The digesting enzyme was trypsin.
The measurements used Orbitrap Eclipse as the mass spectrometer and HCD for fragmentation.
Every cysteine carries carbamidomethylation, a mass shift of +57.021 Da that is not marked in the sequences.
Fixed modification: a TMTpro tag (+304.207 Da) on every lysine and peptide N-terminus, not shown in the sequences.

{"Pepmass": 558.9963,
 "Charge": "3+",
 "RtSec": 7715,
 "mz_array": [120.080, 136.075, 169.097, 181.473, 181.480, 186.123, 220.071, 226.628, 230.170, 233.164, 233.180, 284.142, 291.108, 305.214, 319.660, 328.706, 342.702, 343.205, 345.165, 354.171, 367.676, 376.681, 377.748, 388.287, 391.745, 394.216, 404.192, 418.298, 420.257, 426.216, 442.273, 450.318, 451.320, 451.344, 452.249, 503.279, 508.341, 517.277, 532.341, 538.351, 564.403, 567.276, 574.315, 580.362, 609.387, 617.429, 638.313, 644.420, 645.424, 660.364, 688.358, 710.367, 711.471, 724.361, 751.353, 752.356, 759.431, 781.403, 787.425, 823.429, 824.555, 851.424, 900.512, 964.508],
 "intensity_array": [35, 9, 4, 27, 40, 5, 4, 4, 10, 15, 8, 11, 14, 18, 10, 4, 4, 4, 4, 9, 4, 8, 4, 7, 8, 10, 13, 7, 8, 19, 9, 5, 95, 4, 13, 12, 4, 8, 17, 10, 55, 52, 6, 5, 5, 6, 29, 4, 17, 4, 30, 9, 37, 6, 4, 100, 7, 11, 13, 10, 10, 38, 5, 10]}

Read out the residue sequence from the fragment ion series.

Charge 3+ and m/z 558.9963 put the neutral mass of the precursor at 1673.967 Da.

y series (read from the C-terminus; start 19.018, water plus a proton):
y1 451.320: +432.302 = K(+304.21)
y2 564.403: +113.083 = L/I
y3 711.471: +147.068 = F
y4 824.555: +113.084 = L/I
From the last y ion up to MH+: 850.42 = an unassigned stretch

b ladder as read from the N-terminus, with a proton (1.007) as the base:
b1 452.249: +451.242 = M(+15.99) with the terminal +304.21
b2 567.276: +115.027 = D
b3 638.313: +71.037 = A
b4 752.356: +114.043 = N
b5 851.424: +99.068 = V
b6 964.508: +113.084 = L/I
What remains between the final b ion and the whole peptide (MH+, less water)? 692.46 = an unassigned stretch

The peptide comes out as M[Oxidation]DANVLFLK, calculated mass 1673.967 Da. Telling L from I takes more than these masses.

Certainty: 99%
Fragment matches: F immonium at 120.080, intact tag at 305.214, y1 at 451.320, b1 at 452.249, b2-CH4SO at 503.279, y2 at 564.403, b2 at 567.276, b3-CH4SO at 574.315, b3 at 638.313, b4-CH4SO at 688.358, y3 at 711.471, a4 at 724.361, b4 at 752.356, b5-CH4SO at 787.425, a5 at 823.429, y4 at 824.555, b5 at 851.424, b6-CH4SO at 900.512, b6 at 964.508